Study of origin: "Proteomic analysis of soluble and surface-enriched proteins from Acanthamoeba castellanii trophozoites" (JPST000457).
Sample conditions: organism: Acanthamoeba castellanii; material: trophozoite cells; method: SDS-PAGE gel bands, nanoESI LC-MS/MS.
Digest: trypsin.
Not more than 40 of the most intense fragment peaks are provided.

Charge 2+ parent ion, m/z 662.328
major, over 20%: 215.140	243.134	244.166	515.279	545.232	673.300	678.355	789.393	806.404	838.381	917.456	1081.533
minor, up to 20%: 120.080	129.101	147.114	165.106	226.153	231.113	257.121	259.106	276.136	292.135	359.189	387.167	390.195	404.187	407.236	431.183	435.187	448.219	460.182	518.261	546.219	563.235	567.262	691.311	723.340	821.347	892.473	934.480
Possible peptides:
1. LQ[Deamidated]FQQYGVDPK | high, 98%
Elemental formula: C61H90N14O19
Calculated mass: 1322.6507 Da
Intensity explained: 75%
Cleavages seen: 8 of 10
Measured neutral mass: 1322.641 Da
Residues the ladder does not order: L1-Q2, G7-V8
Fragment assignments:
imm F 120.080
y_1-H2O 129.101
y_1 147.114
a_2 215.140
y_2-H2O 226.153
b_2 243.134
y_2 244.166
internal-QQ 257.121
internal-FQ 276.136
y_3 359.189
b_3 390.195
internal-FQQ 404.187
internal-YGVD 435.187
internal-QYGV 448.219
y_5 515.279
b_4 518.261
internal-FQQY 567.262
y_6 678.355
y_7-NH3 789.393
y_7 806.404
y_8-NH3 917.456
y_8 934.480
y_9 1081.533